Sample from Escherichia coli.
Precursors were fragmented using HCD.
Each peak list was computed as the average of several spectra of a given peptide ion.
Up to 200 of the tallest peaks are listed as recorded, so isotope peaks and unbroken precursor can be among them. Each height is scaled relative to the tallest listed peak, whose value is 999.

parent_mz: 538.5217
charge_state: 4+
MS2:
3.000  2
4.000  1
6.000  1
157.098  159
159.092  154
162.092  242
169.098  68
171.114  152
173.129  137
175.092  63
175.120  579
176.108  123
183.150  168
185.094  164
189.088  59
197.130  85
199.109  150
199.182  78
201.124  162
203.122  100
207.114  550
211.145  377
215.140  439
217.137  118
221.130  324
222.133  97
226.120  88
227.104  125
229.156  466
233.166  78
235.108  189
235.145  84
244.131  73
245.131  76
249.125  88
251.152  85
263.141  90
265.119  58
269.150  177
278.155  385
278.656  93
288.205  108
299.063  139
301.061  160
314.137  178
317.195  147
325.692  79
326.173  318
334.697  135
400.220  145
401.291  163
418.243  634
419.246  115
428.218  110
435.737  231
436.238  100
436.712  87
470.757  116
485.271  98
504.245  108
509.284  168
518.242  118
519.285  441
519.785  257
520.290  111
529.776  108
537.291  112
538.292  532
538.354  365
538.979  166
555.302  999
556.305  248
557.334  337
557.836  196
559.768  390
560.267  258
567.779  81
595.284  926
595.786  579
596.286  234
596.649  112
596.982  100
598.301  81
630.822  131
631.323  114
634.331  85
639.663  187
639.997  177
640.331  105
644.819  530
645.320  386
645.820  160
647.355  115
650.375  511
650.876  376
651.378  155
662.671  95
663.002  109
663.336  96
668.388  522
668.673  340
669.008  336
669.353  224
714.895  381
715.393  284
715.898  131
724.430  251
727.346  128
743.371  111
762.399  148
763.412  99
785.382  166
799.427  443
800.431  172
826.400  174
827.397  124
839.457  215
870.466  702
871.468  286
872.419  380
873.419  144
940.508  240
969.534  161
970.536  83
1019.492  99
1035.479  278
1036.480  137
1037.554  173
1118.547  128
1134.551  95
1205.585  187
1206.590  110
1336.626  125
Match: FSEERLQEYVAMLHTAAR
Posterior probability: 0.99
Mods: none
Molecular formula: C94H147N27O29S
Theoretical neutral mass: 2150.0579 Da
From protein: HTH-type transcriptional regulator KdgR (kdgR, P76268)
Position in protein: 233-250
Protein's organism: Escherichia coli
Fragment matches:
* 555.302 = y(5)
* 870.466 = y(8)
* 418.243 = y(4)
* 175.120 = y(1)
* 207.114 = a(2)
* 668.388 = y(6)
* 650.375 = y(6)-H2O
* 799.427 = y(7)
* 278.155 = y(5)++
* 668.673 = y(17)+++
* 669.008 = y(17)+++ isotope
* 871.468 = y(8) isotope
* 556.305 = y(5) isotope
* 435.737 = y(8)++
* 669.353 = y(17)+++ 2nd isotope
* 235.108 = b(2)
* 639.663 = y(16)+++
* 269.150 = y(5)-H2O++
* 639.997 = y(16)+++ isotope
* 800.431 = y(7) isotope
* 969.534 = y(9)
* 651.378 = y(6)-H2O isotope
* 171.114 = internal VA
* 317.195 = y(3)
* 400.220 = y(7)++
* 334.697 = y(6)++
* 217.137 = internal ML-CO
* 419.246 = y(4) isotope
* 596.649 = y(15)+++
* 640.331 = y(16)+++ 2nd isotope
* 596.982 = y(15)+++ isotope
* 436.238 = y(8)++ isotope
* 1019.492 = b(8)
* 485.271 = y(9)++
* 278.656 = y(5)++ isotope
* 263.141 = internal YV
* 226.120 = internal TAA-H2O
* 251.152 = internal LH
* 235.145 = internal YV-CO
* 970.536 = y(9) isotope
* 325.692 = y(6)-H2O++
* 245.131 = internal ML
* 244.131 = internal TAA